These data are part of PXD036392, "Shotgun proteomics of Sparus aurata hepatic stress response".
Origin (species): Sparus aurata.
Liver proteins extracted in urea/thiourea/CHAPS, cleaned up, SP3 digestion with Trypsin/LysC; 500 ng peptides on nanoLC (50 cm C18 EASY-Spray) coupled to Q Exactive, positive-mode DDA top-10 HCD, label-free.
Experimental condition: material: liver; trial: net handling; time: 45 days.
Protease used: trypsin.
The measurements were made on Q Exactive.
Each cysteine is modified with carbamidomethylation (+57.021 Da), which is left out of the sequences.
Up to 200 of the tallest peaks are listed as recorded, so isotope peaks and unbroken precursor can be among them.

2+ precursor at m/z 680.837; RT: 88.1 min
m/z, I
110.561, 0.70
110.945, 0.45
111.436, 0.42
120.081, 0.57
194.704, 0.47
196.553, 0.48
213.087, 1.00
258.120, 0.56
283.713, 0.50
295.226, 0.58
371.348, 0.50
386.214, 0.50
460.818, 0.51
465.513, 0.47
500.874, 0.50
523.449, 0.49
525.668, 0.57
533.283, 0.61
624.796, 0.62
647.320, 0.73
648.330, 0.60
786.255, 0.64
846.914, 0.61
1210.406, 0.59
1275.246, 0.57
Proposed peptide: LPDGSMINFPNR, 0.90
PTMs: none
Matched intensity: 17%
Protein match: Galectin (lgals2b, A0A671U9X9)
Fragment assignments:
| m/z | ion |
|---|---|
| 120.081 | F immonium |
| 386.214 | y3+ |
| 533.283 | y4+ |
| 647.320 | y5+ |